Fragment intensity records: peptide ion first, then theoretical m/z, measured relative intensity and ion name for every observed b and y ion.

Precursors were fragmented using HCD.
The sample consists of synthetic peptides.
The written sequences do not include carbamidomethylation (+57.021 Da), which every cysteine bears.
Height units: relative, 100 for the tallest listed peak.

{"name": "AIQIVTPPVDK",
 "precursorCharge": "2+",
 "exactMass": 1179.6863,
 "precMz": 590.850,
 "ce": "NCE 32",
 "Mz": [147.1128,185.1284,262.1397,313.1870,361.2082,458.2609,525.3395,555.3137,656.3614,755.4298,868.5139,996.5724],
 "rel": [44,35,8,65,3,12,1,100,50,41,15,17],
 "assignment": ["y1","b2","y2","b3","y3","y4","b5","y5","y6","y7","y8","y9"]}

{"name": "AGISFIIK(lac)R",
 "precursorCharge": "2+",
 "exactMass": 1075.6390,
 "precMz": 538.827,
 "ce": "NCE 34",
 "Mz": [129.0659,175.1190,242.1499,301.2052,329.1819,375.2350,476.2504,488.3191,589.3344,601.4032,748.4716,835.5036,948.5877,1005.6091],
 "rel": [3,23,7,1,5,14,2,35,1,45,46,100,3,3],
 "assignment": ["b2","y1","b3","y4(2+)","b4","y2","b5","y3","b6","y4","y5","y6","y7","y8"]}

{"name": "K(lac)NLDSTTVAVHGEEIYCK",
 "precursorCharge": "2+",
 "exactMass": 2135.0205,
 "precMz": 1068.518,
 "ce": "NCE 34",
 "Mz": [147.1128,315.1663,428.2504,543.2773,1553.7441],
 "rel": [16,100,22,23,11],
 "assignment": ["y1","b2","b3","b4","b14"]}

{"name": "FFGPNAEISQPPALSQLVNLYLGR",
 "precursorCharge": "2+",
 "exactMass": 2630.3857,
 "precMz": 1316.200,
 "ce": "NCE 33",
 "Mz": [175.1190,232.1404,295.1441,345.2245,352.1656,508.2878,563.2612,621.3719,634.2984,735.4148,763.3409,770.9459,834.4832,876.4250,947.5673,963.4570,1075.6259,1091.5156,1162.6578,1275.7419,1346.7791,1443.8318,1540.8846,1668.9431,1755.9752,1869.0592,1998.1018],
 "rel": [5,6,2,5,1,7,1,4,4,11,4,5,5,3,4,1,3,1,9,5,3,12,100,6,16,6,3],
 "assignment": ["y1","y2","b2","y3","b3","y4","b5","y5","b6","y6","b7","y14(2+)","y7","b8","y8","b9","y9","b10","y10","y11","y12","y13","y14","y15","y16","y17","y18"]}

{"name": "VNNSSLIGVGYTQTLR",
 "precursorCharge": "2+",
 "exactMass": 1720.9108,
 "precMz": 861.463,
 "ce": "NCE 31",
 "Mz": [175.1190,214.1186,288.2030,328.1616,389.2507,415.1936,502.2256,517.3093,615.3097,618.3569,728.3937,781.4203,785.4152,838.4418,884.4836,937.5101,994.5316,1107.6157,1220.6997,1307.7318,1394.7638,1508.8068,1547.8064,1622.8496],
 "rel": [11,20,4,8,5,6,4,5,7,8,1,7,2,52,1,13,100,39,12,8,5,4,1,1],
 "assignment": ["y1","b2","y2","b3","y3","b4","b5","y4","b6","y5","b7","y6","b8","y7","b9","y8","y9","y10","y11","y12","y13","y14","b15","y15"]}

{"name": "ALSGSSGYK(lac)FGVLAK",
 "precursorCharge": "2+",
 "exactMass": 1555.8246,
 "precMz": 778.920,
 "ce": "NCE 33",
 "Mz": [147.1128,185.1284,218.1499,272.1605,331.2340,430.3024,487.3239,634.3923,834.5084,997.5717,1054.5931,1141.6252,1228.6572,1285.6787,1372.7107],
 "rel": [100,67,47,11,41,9,49,67,40,23,37,49,21,36,51],
 "assignment": ["y1","b2","y2","b3","y3","y4","y5","y6","y7","y8","y9","y10","y11","y12","y13"]}